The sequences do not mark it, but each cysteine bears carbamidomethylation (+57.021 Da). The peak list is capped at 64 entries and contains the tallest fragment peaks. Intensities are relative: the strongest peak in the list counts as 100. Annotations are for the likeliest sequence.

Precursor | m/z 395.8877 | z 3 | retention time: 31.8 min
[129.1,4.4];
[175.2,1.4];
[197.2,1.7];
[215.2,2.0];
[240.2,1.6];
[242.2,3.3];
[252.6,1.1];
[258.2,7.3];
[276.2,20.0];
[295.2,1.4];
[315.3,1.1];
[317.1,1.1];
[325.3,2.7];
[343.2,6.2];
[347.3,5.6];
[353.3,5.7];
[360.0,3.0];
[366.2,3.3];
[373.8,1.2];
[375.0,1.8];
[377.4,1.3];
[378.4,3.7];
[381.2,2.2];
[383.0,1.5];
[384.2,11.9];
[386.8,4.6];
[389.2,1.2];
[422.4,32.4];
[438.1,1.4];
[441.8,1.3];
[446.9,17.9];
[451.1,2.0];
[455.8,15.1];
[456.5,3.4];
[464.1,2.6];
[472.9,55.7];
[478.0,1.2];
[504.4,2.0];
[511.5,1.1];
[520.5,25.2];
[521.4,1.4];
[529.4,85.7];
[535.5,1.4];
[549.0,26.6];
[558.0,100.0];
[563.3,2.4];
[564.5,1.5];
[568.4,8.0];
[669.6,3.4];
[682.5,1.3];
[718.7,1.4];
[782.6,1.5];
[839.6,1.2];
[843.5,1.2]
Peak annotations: 276.2 = y2+, 504.4 = y4+, 422.4 = y7++, 472.9 = y8++, 529.4 = y9++, 353.3 = y9+++, 558.0 = y10++, 242.2 = b3+, 343.2 = b4+, 455.8 = b9++, 258.2 = y2-H2O+, 549.0 = y10-H2O++, 325.3 = b4-H2O+, 446.9 = b9-H2O++, 520.5 = b10++ or y9-H2O++
Possible identities:
* AGLTPNKLDEK	0.99
Modifications: none
Error: +1.0 ppm
Backbone bonds with an ion: 6 of 10
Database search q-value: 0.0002
Organism: Staphylococcus aureus

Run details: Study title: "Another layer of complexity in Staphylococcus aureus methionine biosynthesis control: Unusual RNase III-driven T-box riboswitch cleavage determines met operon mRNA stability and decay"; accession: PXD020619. Taxonomy: Staphylococcus aureus subsp. aureus str. Newman. Digested with trypsin. How were the ions fragmented? By CID. Expect fragment mass errors of up to 0.5 m/z.